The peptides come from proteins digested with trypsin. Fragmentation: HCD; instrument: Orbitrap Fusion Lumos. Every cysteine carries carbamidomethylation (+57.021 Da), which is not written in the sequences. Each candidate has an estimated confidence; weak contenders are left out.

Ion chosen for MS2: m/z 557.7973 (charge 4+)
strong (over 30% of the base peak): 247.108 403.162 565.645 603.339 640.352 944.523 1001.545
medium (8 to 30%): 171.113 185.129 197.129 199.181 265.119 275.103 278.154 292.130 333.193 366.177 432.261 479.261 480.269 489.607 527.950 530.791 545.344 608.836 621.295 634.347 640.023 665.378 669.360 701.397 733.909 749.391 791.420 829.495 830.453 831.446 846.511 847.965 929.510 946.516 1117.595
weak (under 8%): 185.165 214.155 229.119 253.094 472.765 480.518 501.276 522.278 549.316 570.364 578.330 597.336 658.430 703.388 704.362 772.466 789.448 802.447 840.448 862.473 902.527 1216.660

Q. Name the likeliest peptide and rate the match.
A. EYQIIDHLVGPTLKDEVMK (very high, 99%)

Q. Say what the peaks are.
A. 278.154 -> y_2, 621.295 -> y_5, 749.391 -> y_6, 862.473 -> y_7, 530.791 -> y_9(2+), 1117.595 -> y_10, 1216.660 -> y_11, 608.836 -> y_11(2+), 665.378 -> y_12(2+), 733.909 -> y_13(2+), 489.607 -> y_13(3+), 791.420 -> y_14(2+), 527.950 -> y_14(3+), 847.965 -> y_15(2+), 565.645 -> y_15(3+), 603.339 -> y_16(3+), 522.278 -> y_9-NH3(2+), 275.103 -> b_2-H2O, 403.162 -> b_3-H2O, 265.119 -> a_2, 366.177 -> int IDH, 479.261 -> int IIDH

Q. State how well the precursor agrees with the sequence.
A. From the calculated m/z, 557.7962, an error of +1.9 ppm follows.

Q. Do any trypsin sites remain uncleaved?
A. Number missed: 1, directly after K14.

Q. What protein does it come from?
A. Small ribosomal subunit protein uS5y/uS5u/uS5v (RPS2B, Q93VB8), residues 83 to 101; the same sequence is also encoded elsewhere (other genes: 6).